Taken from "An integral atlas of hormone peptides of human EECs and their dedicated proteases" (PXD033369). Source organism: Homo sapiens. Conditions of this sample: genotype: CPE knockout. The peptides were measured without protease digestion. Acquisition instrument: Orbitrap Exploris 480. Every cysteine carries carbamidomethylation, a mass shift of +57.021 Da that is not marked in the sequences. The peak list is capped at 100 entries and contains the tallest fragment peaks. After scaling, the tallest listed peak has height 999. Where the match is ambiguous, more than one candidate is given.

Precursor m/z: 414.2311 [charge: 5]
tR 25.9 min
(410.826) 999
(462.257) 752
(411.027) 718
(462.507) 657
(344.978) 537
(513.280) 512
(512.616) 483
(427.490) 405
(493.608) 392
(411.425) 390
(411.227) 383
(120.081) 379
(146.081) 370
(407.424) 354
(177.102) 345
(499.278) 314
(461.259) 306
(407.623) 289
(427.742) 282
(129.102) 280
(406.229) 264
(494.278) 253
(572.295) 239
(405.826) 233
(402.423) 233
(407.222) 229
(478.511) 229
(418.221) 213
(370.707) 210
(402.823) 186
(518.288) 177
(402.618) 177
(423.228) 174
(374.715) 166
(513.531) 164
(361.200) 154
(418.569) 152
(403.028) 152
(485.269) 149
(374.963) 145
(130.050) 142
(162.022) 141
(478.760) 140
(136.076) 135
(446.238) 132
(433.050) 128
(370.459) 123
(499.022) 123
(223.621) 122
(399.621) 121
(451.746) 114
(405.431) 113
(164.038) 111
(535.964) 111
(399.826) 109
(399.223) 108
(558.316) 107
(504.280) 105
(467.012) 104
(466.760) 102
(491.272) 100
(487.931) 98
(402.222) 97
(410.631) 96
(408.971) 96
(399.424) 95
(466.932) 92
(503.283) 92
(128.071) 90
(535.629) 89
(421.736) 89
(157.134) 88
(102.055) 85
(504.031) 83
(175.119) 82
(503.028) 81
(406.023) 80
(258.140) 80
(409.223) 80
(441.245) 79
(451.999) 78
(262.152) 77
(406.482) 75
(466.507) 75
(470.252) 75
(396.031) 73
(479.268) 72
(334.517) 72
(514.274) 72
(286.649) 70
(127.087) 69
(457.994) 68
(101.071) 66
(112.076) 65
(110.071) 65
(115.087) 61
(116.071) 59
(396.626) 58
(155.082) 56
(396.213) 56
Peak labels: {"Imm-Q": 101.07, "Imm-F": 120.08, "y1+": 175.12, "a2+": 177.10, "y4++": 223.62, "b5++": 258.14, "y2+": 262.15, "b6++": 286.65, "y8+++": 334.52, "b3+": 361.20, "precursor-H2O^5": 410.63, "precursor-NH3^5": 410.83, "precursor-NH3^5 iso1": 411.03, "precursor-NH3^5 iso2": 411.23, "precursor-NH3^5 iso3": 411.43, "b4+": 418.22, "y7++": 423.23, "y4+": 446.24, "y11+++": 466.93, "y12+++": 499.28, "y13+++": 518.29, "b6+": 572.30}
Candidate: GFRGPGPQLRRGWRPSSR
Certainty: almost certain
PTMs: none; Chemical formula: C90H143N35O22; Bonds covered: 10 of 17; Protein match: Chromogranin-A (CHGA, P10645); Taxon: Homo sapiens; Precursor neutral mass: 2066.119 Da; Order taken from the database: G1-R3, Q8-R10, G12-R14, P15-S16